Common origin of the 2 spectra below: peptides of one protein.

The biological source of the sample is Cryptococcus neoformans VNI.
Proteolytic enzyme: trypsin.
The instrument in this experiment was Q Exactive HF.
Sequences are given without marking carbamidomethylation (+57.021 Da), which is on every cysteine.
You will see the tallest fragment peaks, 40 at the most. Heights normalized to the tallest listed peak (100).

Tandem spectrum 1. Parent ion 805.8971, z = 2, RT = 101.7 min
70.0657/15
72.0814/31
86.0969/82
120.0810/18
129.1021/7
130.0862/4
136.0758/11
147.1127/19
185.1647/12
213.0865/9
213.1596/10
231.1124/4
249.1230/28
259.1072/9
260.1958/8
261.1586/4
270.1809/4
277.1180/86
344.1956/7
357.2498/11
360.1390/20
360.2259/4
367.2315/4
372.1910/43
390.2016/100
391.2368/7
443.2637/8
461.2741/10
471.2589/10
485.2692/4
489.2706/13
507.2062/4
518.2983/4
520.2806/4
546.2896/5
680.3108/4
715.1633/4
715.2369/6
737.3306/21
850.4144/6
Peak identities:
72.0814,Imm-V
86.0969,Imm-L/I
120.0810,Imm-F
129.1021,y1-H2O
130.0862,y1-NH3
147.1127,y1
185.1647,internal LV-CO
213.1596,internal LV
249.1230,a2
259.1072,b2-H2O
260.1958,y2
261.1586,internal FL
270.1809,internal LVG
277.1180,b2
360.2259,internal FLV
372.1910,b3-H2O
390.2016,b3
391.2368,y3
461.2741,a4
471.2589,b4-H2O
489.2706,b4
518.2983,a5
520.2806,y4
546.2896,b5
680.3108,y5
737.3306,y6
850.4144,y7
Possible peptides:
* EFLVGSGAIGCEMLK - 99%

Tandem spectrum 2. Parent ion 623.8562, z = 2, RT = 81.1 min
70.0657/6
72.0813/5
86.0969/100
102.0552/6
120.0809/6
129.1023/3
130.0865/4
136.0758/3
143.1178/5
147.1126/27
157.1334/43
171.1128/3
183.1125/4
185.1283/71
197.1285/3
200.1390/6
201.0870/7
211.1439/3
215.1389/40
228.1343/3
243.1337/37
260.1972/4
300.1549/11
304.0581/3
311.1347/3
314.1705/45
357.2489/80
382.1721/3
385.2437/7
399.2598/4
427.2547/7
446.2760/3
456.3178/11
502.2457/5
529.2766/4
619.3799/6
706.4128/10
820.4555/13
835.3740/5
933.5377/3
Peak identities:
70.0657,Imm-P
72.0813,Imm-V
86.0969,Imm-L/I
102.0552,Imm-E
129.1023,y1-H2O
130.0865,y1-NH3
136.0758,Imm-Y
147.1126,y1
157.1334,a2
185.1283,b2
197.1285,internal VP
200.1390,internal LN-CO
201.0870,internal AE
211.1439,internal PI
215.1389,internal EL-CO
228.1343,internal LN
243.1337,internal EL
260.1972,y2
314.1705,b3
357.2489,y3
399.2598,a4
427.2547,b4
456.3178,y4
619.3799,y5
706.4128,y6
820.4555,y7
933.5377,y8
Possible peptides:
* LAELNSYVPIK - 99%

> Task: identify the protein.
Ubiquitin-activating enzyme E1 1 (CNAG_00136, J9VE11).

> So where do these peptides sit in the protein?
LAELNSYVPIK (101-111), EFLVGSGAIGCEMLK (434-448).

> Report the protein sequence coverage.
26 of 1015 residues covered (3%).